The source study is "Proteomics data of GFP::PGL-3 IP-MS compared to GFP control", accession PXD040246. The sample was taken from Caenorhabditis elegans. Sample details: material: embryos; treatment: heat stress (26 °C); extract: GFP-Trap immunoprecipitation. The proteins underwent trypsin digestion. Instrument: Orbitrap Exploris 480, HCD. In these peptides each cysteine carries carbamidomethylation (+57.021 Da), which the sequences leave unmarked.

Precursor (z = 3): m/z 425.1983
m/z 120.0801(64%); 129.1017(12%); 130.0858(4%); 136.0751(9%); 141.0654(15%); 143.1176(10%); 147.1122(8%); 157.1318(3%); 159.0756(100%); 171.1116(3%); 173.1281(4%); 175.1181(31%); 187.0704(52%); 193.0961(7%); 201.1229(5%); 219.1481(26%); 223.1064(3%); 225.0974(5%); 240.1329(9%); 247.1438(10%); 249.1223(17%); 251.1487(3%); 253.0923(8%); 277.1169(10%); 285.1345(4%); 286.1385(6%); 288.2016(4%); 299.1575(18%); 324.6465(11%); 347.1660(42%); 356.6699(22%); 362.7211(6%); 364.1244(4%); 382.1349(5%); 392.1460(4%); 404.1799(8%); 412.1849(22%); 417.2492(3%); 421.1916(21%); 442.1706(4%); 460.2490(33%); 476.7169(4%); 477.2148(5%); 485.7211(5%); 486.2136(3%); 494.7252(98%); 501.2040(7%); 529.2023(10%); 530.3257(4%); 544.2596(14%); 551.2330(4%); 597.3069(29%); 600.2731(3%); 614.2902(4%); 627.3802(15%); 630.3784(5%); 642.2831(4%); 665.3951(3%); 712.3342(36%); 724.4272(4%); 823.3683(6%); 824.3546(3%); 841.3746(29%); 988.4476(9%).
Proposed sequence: DAVFEDHIGDR
Reliability: high, 99%
Competing matches: nothing close
Mods: none
Elemental formula: C54H80N16O20
Calculated monoisotopic mass: 1272.5735 Da
Precursor mass error: -0.3 ppm
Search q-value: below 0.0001
Protein match: Protein phosphatase fem-2 (fem-2, P49594)
Position in protein: 9-19
Taxon: Caenorhabditis elegans
Observed mass: 1272.573 Da
Ions assigned: {"159.08": "a2", "494.73": "y8++", "120.08": "imm. F", "187.07": "b2", "347.17": "y3", "712.33": "y6", "460.25": "y4", "175.12": "y1", "841.37": "y7", "597.31": "y5", "219.15": "VF-CO internal", "412.18": "y7-H2O++", "356.67": "y6++", "421.19": "y7++", "299.16": "y5++", "249.12": "FE-CO internal", "544.26": "y9++", "143.12": "AV-CO internal", "247.14": "VF internal", "277.12": "FE internal", "529.20": "FEDH internal", "988.45": "y8", "253.09": "DH internal", "823.37": "y7-H2O", "286.14": "b3", "382.13": "EDH internal", "485.72": "y8-H2O++", "225.10": "DH-CO internal", "364.12": "EDH-H2O internal", "392.15": "FED internal", "171.11": "AV internal", "486.21": "y8-NH3++", "251.15": "HI internal", "824.35": "y7-NH3"}